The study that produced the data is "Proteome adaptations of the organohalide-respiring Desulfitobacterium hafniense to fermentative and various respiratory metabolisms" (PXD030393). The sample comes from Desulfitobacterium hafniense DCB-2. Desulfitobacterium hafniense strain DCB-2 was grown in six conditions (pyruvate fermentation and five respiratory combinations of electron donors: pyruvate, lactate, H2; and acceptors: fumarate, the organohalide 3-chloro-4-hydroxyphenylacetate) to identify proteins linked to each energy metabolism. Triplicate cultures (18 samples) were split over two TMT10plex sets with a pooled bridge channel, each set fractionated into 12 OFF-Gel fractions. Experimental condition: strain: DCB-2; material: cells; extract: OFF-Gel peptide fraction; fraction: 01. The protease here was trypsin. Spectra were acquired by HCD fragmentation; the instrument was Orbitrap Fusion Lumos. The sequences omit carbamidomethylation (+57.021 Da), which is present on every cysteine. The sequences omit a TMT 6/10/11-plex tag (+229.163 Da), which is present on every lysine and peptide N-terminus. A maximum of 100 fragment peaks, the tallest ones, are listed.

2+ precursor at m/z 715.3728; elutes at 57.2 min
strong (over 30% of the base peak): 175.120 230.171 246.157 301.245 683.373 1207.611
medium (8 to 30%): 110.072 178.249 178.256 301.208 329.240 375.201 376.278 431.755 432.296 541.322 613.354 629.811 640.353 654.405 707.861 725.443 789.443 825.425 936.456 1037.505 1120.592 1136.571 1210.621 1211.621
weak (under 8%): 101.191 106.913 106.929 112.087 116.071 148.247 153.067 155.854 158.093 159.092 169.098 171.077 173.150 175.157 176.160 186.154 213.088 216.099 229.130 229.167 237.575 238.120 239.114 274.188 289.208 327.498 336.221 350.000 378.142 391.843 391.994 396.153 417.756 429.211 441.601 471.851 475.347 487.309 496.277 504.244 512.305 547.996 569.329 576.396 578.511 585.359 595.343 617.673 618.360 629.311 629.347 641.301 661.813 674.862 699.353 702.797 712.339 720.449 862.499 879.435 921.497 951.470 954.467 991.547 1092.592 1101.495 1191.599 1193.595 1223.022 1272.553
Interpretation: VM(+15.99)ELAHEEAR, 0.99
Calculated mass: 1428.7234 Da; Mass error: +5.3 ppm; Explained intensity: 54%; Backbone bonds with an ion: 9 of 9; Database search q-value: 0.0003; Neutral mass: 1428.731 Da; Residues whose order the peaks leave open: none
Annotation: 110.072 is imm. H, 112.087 is imm. R-NH3, 158.093 is y1-NH3, 175.120 is y1, 229.130 is y2-NH3, 230.171 is cleaved tag, 246.157 is y2, 301.245 is a1, 329.240 is b1, 375.201 is y3, 378.142 is internal HEE-H2O, 396.153 is internal HEE, 504.244 is y4, 541.322 is b3-CH4SO, 641.301 is y5, 654.405 is b4-CH4SO, 683.373 is p-CH4SO 2+, 712.339 is y6, 725.443 is b5-CH4SO, 789.443 is b5, 825.425 is y7, 862.499 is b6-CH4SO, 936.456 is y8-H2O, 954.467 is y8, 991.547 is b7-CH4SO, 1037.505 is y9-CH4SO, 1101.495 is y9, 1120.592 is b8-CH4SO